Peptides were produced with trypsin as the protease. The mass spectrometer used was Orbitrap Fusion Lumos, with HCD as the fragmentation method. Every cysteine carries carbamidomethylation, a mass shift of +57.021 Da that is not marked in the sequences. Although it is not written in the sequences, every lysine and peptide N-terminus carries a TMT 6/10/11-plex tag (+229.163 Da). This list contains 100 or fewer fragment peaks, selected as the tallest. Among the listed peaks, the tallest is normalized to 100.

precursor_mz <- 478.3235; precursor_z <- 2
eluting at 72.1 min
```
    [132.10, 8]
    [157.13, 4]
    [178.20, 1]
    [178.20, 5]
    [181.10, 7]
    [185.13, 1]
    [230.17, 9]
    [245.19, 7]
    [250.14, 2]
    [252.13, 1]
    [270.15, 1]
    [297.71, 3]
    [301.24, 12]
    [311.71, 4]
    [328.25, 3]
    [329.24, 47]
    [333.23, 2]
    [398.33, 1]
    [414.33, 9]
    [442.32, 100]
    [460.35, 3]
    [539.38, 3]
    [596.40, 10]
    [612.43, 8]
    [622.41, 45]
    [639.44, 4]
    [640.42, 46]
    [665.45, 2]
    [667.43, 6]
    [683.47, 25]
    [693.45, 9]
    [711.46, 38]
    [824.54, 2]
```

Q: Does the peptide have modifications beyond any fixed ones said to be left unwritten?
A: No modification to report.

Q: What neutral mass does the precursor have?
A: It comes to 954.632 Da, via (m/z − 1.00728) × 2.

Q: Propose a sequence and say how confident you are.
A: VIPTALL
Assignment confidence: 99%

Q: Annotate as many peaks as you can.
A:
132.10 → y1
245.19 → y2
329.24 → b1
442.32 → b2
539.38 → b3
640.42 → b4
711.46 → b5
824.54 → b6
622.41 → b4-H2O
693.45 → b5-H2O
301.24 → a1
414.33 → a2
612.43 → a4
683.47 → a5
157.13 → internal AL-CO
185.13 → internal AL
252.13 → internal PTA-H2O
270.15 → internal PTA
230.17 → tag ion